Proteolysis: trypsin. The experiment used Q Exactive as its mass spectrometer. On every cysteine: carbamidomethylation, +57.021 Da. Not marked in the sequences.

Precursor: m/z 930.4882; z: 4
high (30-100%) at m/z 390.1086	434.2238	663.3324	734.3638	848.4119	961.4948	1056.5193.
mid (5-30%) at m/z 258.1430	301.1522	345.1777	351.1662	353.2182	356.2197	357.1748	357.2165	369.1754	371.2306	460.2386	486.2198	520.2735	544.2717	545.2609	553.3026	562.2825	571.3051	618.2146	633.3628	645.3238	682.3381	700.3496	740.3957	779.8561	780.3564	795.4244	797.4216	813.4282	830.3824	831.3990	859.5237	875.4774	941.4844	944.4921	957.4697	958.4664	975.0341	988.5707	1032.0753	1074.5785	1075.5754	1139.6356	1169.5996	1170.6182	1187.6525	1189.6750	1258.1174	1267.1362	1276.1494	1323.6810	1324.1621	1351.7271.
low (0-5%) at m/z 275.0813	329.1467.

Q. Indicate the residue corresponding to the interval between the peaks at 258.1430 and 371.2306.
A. The interval measures 113.0876 and matches leucine or isoleucine (L/I), residue mass 113.0841.

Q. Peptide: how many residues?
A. Peptide length = 32 residues.

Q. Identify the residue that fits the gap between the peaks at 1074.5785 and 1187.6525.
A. The interval measures 113.0740 and matches leucine or isoleucine (L/I), residue mass 113.0841.

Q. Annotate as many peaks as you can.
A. {"y8": 848.4119, "y9": 961.4948, "y6": 663.3324, "b9": 1056.5193, "internal-CND": 390.1086, "y7": 734.3638, "y4": 434.2238, "y22-NH3++": 1267.1362, "y10 isotope": 1075.5754, "y10": 1074.5785, "b7": 813.4282, "b8": 941.4844, "y5": 562.2825, "y23-NH3++": 1323.6810, "y11": 1187.6525, "b3": 371.2306, "y11-NH3": 1170.6182, "b10": 1169.5996, "internal-LDKY": 520.2735, "b6-H2O": 682.3381, "b21-NH3++": 1258.1174, "b7-H2O": 795.4244, "internal-LQD": 357.1748, "y17++": 975.0341, "b5-H2O": 553.3026, "b13++ isotope": 780.3564, "y5-NH3": 545.2609, "b13++": 779.8561, "b6": 700.3496, "b5": 571.3051, "y14++": 797.4216, "y6-H2O": 645.3238, "internal-LEL": 356.2197, "internal-ELQD": 486.2198, "y5-H2O": 544.2717, "y3-H2O": 345.1777, "b2": 258.1430, "internal-ATQ": 301.1522, "b3-H2O": 353.2182, "internal-NDV": 329.1467, "internal-CN": 275.0813}

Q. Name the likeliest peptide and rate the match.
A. {"EKIEAELQDICNDVLELLDKYLILNATQAESK": "very strong"}

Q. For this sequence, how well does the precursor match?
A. Calculated m/z: 930.4828; error: +5.8 ppm.

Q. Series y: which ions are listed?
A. y4, y5, y6, y7, y8, y9, y10, y11, y14 and y17.

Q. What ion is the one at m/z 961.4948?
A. m/z 961.4948 is identified as y9, representing the last 9 residues (LNATQAESK), charge 1+.

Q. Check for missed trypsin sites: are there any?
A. 2, namely after K2 and K20.